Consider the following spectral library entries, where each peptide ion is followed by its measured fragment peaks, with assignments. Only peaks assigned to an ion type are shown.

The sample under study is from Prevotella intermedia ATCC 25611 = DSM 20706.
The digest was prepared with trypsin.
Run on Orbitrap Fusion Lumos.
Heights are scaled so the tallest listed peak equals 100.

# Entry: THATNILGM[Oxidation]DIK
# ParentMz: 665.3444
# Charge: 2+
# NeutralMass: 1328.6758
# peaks
mass=110.071, height=10 imm(H)
mass=129.102, height=12 y1-H2O
mass=130.086, height=7 y1-NH3
mass=147.112, height=20 y1
mass=205.064, height=3 GM[Oxidation] internal
mass=209.103, height=8 HA internal
mass=211.119, height=11 a2
mass=221.103, height=6 b2-H2O
mass=239.113, height=100 b2
mass=260.197, height=22 y2
mass=287.135, height=4 ATN internal
mass=292.140, height=5 b3-H2O
mass=310.151, height=31 b3
mass=320.091, height=8 GM[Oxidation]D internal
mass=329.181, height=3 TNI internal
mass=375.223, height=5 y3
mass=400.219, height=7 ATNI internal
mass=411.199, height=5 b4
mass=433.174, height=5 LGM[Oxidation]D internal
mass=458.261, height=3 y4-CH4SO
mass=507.231, height=3 b5-H2O
mass=515.282, height=11 y5-CH4SO
mass=525.241, height=7 b5
mass=579.280, height=15 y5
mass=582.822, height=6 y11-CH4SO(2+)
mass=610.331, height=3 a6
mass=614.820, height=6 y11(2+)
mass=615.323, height=7 y11(2+) 13C
mass=620.314, height=4 b6-H2O
mass=628.366, height=11 y6-CH4SO
mass=633.346, height=6 precursor-CH4SO(2+)
mass=633.847, height=6 precursor-CH4SO(2+) 13C
mass=638.325, height=13 b6
mass=656.340, height=3 precursor-H2O(2+)
mass=656.840, height=3 precursor-H2O(2+) 13C
mass=692.364, height=11 y6
mass=741.451, height=3 y7-CH4SO
mass=751.409, height=7 b7
mass=805.448, height=3 y7
mass=808.430, height=4 b8
mass=855.492, height=5 y8-CH4SO
mass=919.491, height=6 y8
mass=956.540, height=17 y9-CH4SO
mass=1006.496, height=4 b10-CH4SO
mass=1020.537, height=14 y9
mass=1027.576, height=33 y10-CH4SO
mass=1070.493, height=5 b10
mass=1073.565, height=3 y10-H2O
mass=1091.574, height=25 y10
$$$$
Estimated probability: 99%

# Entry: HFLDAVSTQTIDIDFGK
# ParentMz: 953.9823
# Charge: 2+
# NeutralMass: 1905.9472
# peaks
mass=110.071, height=52 imm(H)
mass=120.080, height=19 imm(F)
mass=129.102, height=31 y1-H2O
mass=130.086, height=18 y1-NH3
mass=147.113, height=31 y1
mass=171.112, height=11 AV internal
mass=187.108, height=36 y2-NH3
mass=197.128, height=16 TI-H2O internal
mass=204.134, height=50 y2
mass=215.139, height=14 TI internal
mass=257.140, height=81 a2
mass=285.135, height=100 b2
mass=351.203, height=55 y3
mass=376.187, height=15 FLD internal
mass=380.209, height=44 b3-H2O
mass=466.230, height=39 y4
mass=513.248, height=28 b4
mass=579.316, height=35 y5
mass=584.281, height=34 b5
mass=683.351, height=33 b6
mass=694.343, height=42 y6
mass=770.382, height=13 b7
mass=807.429, height=16 y7
mass=1082.528, height=13 b10-H2O
mass=1100.536, height=13 b10
mass=1224.617, height=39 y11
mass=1328.662, height=14 b12
mass=1509.743, height=12 y14
mass=1622.819, height=20 y15
$$$$
Estimated probability: 99%

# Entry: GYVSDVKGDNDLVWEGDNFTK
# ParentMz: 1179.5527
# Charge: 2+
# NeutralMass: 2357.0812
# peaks
mass=129.102, height=81 y1-H2O
mass=136.075, height=22 imm(Y)
mass=147.113, height=34 y1
mass=159.092, height=18 imm(W)
mass=187.107, height=17 VS internal
mass=193.097, height=41 a2
mass=221.092, height=67 b2
mass=248.160, height=61 y2
mass=284.124, height=34 VSD-H2O internal
mass=302.134, height=47 VSD internal
mass=320.160, height=44 b3
mass=389.182, height=25 b4-H2O
mass=395.227, height=32 y3
mass=509.272, height=52 y4
mass=522.219, height=41 b5
mass=681.320, height=80 y6
mass=810.362, height=46 y7
mass=996.441, height=100 y8
mass=1095.509, height=24 y9
mass=1150.498, height=29 b11
mass=1208.589, height=26 y10
mass=1345.614, height=21 b13-NH3
mass=1609.703, height=38 y14
$$$$
Estimated probability: 99%